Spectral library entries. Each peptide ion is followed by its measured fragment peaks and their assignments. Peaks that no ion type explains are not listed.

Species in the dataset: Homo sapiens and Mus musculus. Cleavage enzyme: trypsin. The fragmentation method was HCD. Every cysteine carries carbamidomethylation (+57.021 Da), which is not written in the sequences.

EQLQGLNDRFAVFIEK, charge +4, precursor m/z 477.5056
120.081 100 F immonium
129.102 50 y1-H2O+
130.087 19 y1-NH3+
147.113 41 y1+
240.098 15 b2-H2O+
258.108 15 b2+
258.146 25 y2-H2O+
276.155 15 y2+
353.182 19 b3-H2O+
371.191 10 b3+
389.239 14 y3+
536.312 15 y4+
538.266 10 b5-H2O+
619.826 36 y10++
704.879 10 y12++
ID confidence: 99%

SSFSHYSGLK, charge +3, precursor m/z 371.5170
110.071 100 H immonium
120.081 80 F immonium
129.102 49 y1-H2O+
130.086 50 y1-NH3+
136.075 9 Y immonium
147.076 53 a2+
147.112 55 y1+
175.071 20 b2+
197.104 7 internal-SH-CO
207.112 54 internal-SF-CO
217.098 4 internal-SF-H2O
225.097 18 internal-SH
235.109 12 internal-SF
260.198 5 y2+
301.127 5 internal-HY
308.123 4 internal-YSG
317.219 11 y3+
352.690 31 y6++
387.202 4 y7-H2O++
388.160 4 internal-SHY
396.206 42 y7++
404.248 24 y4+
445.184 4 internal-HYSG
459.198 4 internal-SFSH
469.741 18 y8++
504.252 6 y9-H2O++
513.257 11 y9++
567.313 32 y5+
704.372 19 y6+
791.401 29 y7+
ID confidence: 99%

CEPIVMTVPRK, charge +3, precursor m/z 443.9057
129.102 43 y1-H2O+
130.087 21 y1-NH3+
133.043 34 a1+
147.113 49 y1+
262.085 59 a2+
290.080 43 b2+
310.213 27 internal-PIV
400.268 88 y3+
415.748 12 y7++
472.220 13 a4+
472.296 13 y8++
499.337 24 y4+
500.217 35 b4+
520.818 16 y9++
599.288 29 b5+
600.387 100 y5+
731.422 77 y6+
830.490 77 y7+
943.575 19 y8+
ID confidence: 99%